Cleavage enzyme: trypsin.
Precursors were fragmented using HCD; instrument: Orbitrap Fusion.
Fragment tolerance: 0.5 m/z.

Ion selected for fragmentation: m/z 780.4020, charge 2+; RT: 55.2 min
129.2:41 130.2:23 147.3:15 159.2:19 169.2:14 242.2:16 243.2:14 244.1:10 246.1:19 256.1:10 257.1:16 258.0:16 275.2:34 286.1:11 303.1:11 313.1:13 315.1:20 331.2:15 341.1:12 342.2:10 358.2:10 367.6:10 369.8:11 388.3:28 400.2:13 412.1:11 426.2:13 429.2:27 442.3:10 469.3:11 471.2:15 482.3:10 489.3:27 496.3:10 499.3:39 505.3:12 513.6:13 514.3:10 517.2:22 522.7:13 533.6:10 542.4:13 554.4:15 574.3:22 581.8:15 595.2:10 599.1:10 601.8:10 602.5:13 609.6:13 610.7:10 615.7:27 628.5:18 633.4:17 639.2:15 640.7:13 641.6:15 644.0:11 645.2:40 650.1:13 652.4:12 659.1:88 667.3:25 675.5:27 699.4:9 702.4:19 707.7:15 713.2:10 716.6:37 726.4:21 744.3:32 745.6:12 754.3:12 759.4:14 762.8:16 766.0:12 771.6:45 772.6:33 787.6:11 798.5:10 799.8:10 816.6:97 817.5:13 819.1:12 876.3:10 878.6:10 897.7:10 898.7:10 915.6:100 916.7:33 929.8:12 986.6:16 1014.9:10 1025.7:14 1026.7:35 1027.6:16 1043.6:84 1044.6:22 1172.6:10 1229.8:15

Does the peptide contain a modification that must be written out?
None.

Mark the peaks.
147.3: y(1)
275.2: y(2)
388.3: y(3)
574.3: y(4)
702.4: y(5)
816.6: y(6)
915.6: y(7)
1043.6: y(8)
1229.8: y(9)
659.1: y(10) 2+
716.6: y(11) 2+
331.2: b(4)
517.2: b(5)
645.2: b(6)
744.3: b(7)
1172.6: b(10)
313.1: b(4)-H2O
489.3: a(5)
129.2: b(2) or y(1)-H2O
771.6: precursor-H2O 2+
159.2: W immonium
817.5: y(6) isotope
916.7: y(7) isotope
1044.6: y(8) isotope

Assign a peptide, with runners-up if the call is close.
AGDSWQVNQWLKK
Confidence in the match: secure

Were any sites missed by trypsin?
1 found, after K12.

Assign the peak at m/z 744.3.
The identity of the m/z 744.3 peak is b(7): the first 7 residues (AGDSWQV), charge 1+.